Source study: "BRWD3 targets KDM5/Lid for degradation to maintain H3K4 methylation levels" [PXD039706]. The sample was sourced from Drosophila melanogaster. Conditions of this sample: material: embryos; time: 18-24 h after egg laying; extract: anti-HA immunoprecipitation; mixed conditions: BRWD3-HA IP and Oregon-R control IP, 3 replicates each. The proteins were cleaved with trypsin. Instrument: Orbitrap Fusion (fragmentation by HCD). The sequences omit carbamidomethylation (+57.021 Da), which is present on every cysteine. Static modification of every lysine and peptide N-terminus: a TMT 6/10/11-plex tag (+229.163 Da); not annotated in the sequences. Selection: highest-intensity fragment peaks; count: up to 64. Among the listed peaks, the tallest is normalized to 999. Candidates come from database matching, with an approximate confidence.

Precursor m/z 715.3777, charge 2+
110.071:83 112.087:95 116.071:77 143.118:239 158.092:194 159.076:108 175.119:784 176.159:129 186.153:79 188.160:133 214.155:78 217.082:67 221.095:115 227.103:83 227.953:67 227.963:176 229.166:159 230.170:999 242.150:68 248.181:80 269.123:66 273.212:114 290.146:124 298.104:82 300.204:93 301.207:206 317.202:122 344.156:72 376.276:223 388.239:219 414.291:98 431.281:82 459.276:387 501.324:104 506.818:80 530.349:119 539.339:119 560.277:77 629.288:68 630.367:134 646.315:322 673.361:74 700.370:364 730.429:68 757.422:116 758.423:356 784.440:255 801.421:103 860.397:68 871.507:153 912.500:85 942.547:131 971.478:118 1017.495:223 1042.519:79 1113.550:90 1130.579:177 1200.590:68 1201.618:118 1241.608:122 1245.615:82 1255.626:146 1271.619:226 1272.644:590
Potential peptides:
1) SAAPLDQVEDR - very high
Mass error: -0.2 ppm
Share of listed intensity explained: 40%
Source protein: non-specific serine/threonine protein kinase (GckIII, Q8IGS1)
Species: Drosophila melanogaster
Measured neutral mass: 1428.741 Da
Order not fixed by the main ion series: P4-D6, V8-E9
Annotated peaks: {"immonium R-17": 112.087, "y1-17": 158.092, "y1": 175.119, "intact tag": 230.170, "y2": 290.146, "b1": 317.202, "b2": 388.239, "a3": 431.281, "b3": 459.276, "y5-17": 629.288, "y5": 646.315, "b6": 784.440, "b7": 912.500, "y8": 971.478, "y9": 1042.519, "y10": 1113.550, "b10": 1255.626}